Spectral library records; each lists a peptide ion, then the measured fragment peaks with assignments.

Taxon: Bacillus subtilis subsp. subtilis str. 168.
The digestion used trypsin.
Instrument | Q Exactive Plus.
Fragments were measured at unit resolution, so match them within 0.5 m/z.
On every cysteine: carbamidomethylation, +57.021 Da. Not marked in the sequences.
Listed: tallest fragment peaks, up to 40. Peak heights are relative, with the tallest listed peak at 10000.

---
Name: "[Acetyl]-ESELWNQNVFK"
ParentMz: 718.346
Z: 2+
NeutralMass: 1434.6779
moz: [1289.43, 1271.61, 1253.33, 1179.50, 1177.60, 1142.63, 1141.97, 1125.42, 1124.43, 1106.34, 1048.45, 993.59, 959.58, 935.50, 929.41, 918.48, 906.50, 893.59, 839.59, 801.04, 749.41, 691.67, 690.52, 687.36, 686.66, 673.05, 669.25, 651.13, 635.40, 632.74, 524.98, 507.27, 501.15, 482.88, 465.17, 393.35, 388.07, 369.96, 351.97, 294.14]
abundance: [1692, 606, 614, 808, 623, 3220, 600, 630, 1974, 1603, 2917, 838, 663, 10000, 1077, 670, 942, 643, 615, 692, 8838, 1265, 1221, 2627, 1082, 1555, 1550, 2218, 1593, 735, 702, 2094, 1469, 1116, 666, 1049, 2108, 1218, 817, 2908]
ann: ["b10+", "b10-H2O+", null, null, "y9+", "b9+", null, null, "b9-H2O+", null, "y8+", null, null, "y7+", "b7+", "y7-NH3+", null, null, null, null, "y6+", null, null, "b5+", null, null, "b5-H2O+", null, "y5+", "y10++", "y8++", "y4+", "b4+", null, null, "y3+", "b3+", "b3-H2O+", null, "y2+"]
Match confidence: strong

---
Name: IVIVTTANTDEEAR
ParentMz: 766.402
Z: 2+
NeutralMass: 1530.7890
moz: [1303.33, 1286.89, 1206.64, 1108.67, 1107.58, 1089.68, 1071.52, 1043.90, 1042.94, 1039.54, 1007.63, 1006.45, 989.36, 976.43, 906.58, 905.44, 888.14, 835.56, 834.47, 817.48, 816.51, 740.01, 735.17, 721.33, 720.21, 719.57, 698.29, 680.42, 662.05, 660.17, 651.75, 619.32, 609.38, 602.05, 526.15, 508.27, 504.35, 489.11, 397.43, 326.10]
abundance: [1528, 1697, 3333, 4189, 7129, 1400, 1323, 3135, 4050, 1206, 1268, 5996, 1864, 1071, 1958, 4597, 1962, 1902, 10000, 1497, 2081, 1388, 2125, 1160, 3206, 1252, 4041, 1682, 1105, 4270, 1506, 2148, 2747, 1428, 1136, 1989, 1323, 3008, 1267, 1151]
ann: [null, null, "y11+", "y10+ M+1", "y10+", null, null, null, null, null, "y9+ M+1", "y9+", null, null, "y8+ M+1", "y8+", null, "y7+ M+1", "y7+", null, null, null, null, "y6+ M+1", "y6+", null, null, "b7-H2O+", null, "y12++", null, "y5+", "b6-H2O+", null, null, "b5-H2O+", "y4+", null, "a4+", null]
Match confidence: very strong